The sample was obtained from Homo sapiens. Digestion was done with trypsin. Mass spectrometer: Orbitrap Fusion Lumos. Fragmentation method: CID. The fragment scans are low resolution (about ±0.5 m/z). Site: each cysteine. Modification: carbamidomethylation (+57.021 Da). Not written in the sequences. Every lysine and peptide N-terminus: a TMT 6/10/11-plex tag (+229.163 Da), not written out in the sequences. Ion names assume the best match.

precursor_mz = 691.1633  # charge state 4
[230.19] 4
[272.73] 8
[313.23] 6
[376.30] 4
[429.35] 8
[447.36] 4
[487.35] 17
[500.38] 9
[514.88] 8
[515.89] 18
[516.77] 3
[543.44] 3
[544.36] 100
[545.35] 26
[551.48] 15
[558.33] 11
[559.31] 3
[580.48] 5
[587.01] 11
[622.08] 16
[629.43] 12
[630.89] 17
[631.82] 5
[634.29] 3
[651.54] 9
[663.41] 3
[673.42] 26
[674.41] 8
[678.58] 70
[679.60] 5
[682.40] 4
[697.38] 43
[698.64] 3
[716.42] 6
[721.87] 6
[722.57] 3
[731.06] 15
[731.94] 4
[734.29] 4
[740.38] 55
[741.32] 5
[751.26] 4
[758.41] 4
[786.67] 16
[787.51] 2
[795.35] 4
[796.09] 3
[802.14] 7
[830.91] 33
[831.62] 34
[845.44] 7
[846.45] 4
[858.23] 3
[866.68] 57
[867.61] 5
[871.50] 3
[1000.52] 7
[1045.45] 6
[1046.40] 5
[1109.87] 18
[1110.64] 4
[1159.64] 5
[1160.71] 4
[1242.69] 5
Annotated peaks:
376.30: y1 +K
447.36: y2 +A
544.36: y3 +P
272.73: y3++
673.42: y4 +E
515.89: y5++ +K
551.48: y6++ +A
587.01: y7++ +A
651.54: y8++ +E
802.14: y11++ +TIS
697.38: b5
1159.64: b9
630.89: b10++ +T
731.06: b12++ +IS
830.91: b14++ +EA
866.68: b15++ +A
1109.87: b17++ +KE
429.35: y2-H2O
1242.69: b10-H2O
678.58: b11-H2O++
786.67: b13-H2O++
622.08: b10-H2O++ or y13+++
545.35: y3 M+1
674.41: y4 M+1
1160.71: b9 M+1
Sequence: LGALLDSFITISEAAKEPAK (confident, 99%)
Error: -0.2 ppm; Matched intensity: 66%; Bond coverage: 11 of 19; Taxon: Homo sapiens; Precursor neutral mass: 2760.624 Da